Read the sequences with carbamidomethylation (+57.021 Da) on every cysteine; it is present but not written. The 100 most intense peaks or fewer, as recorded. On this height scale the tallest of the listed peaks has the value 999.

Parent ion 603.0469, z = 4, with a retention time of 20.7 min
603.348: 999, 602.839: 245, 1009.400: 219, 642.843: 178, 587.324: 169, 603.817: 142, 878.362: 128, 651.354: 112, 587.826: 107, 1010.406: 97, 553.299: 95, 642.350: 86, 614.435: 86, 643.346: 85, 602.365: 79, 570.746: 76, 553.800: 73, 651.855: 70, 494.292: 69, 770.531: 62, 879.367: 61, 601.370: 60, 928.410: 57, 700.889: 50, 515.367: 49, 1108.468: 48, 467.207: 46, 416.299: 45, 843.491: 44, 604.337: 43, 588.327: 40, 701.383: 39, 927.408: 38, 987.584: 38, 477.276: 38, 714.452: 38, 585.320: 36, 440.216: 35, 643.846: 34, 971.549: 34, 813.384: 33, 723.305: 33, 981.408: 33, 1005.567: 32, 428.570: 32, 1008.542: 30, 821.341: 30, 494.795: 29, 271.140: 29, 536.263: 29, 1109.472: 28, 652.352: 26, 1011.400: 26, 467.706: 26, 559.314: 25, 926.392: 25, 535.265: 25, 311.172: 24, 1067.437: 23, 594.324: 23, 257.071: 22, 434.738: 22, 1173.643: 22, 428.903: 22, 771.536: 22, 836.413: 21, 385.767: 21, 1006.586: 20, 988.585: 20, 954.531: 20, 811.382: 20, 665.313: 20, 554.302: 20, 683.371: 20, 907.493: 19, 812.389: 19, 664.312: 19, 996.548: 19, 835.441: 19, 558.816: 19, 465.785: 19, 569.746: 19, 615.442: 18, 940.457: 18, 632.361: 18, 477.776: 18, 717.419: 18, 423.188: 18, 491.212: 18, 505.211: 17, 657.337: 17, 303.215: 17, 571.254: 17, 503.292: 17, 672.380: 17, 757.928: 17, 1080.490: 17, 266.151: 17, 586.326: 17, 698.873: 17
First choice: TFDRDADGMVQGEGCGVVVLKR
How sure: 99%
Modifications: only the fixed ones | Chemical formula: C100H165N31O34S2 | Error: +0.3 ppm | Intensity explained: 41% | Bonds covered: 13 of 21 | From protein: Polyketide synthase type I (MXAN_4300, Q1D4E8) | Taxon: Myxococcus xanthus
Peaks accounted for: 303.215 -> y2; 416.299 -> y3; 515.367 -> y4; 614.435 -> y5; 770.531 -> y7; 385.767 -> y7++; 465.785 -> y8++; 987.584 -> y9; 494.292 -> y9++; 558.816 -> y10++; 1173.643 -> y11; 587.324 -> y11++; 651.354 -> y12++; 700.889 -> y13++; 821.341 -> b7; 878.362 -> b8; 1009.400 -> b9; 505.211 -> b9++; 1108.468 -> b10; 642.350 -> y12-H2O++; 642.843 -> y12-NH3++; 981.408 -> a9; 494.795 -> y9++ isotope; 559.314 -> y10++ isotope; 587.826 -> y11++ isotope; 588.327 -> y11++ 2nd isotope; 615.442 -> y5 isotope; 643.346 -> y12-NH3++ isotope; 643.846 -> y12-NH3++ 2nd isotope; 651.855 -> y12++ isotope; 652.352 -> y12++ 2nd isotope; 771.536 -> y7 isotope; 879.367 -> b8 isotope; 988.585 -> y9 isotope; 1010.406 -> b9 isotope; 1011.400 -> b9 2nd isotope; 1109.472 -> b10 isotope
Probable second peptide in the scan: YAQELGLNVAK, 2+, precursor 603.33. Ions: 601.370 -> y6; 714.452 -> y7; 843.491 -> y8; 971.549 -> y9

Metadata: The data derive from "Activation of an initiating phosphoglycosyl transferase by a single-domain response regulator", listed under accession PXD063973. The sample material stems from Myxococcus xanthus DK 1622. Experimental condition: strain: DK1622 background; material: cells. The digest was prepared with trypsin. Spectra were acquired by HCD fragmentation; the instrument was Orbitrap Exploris 480.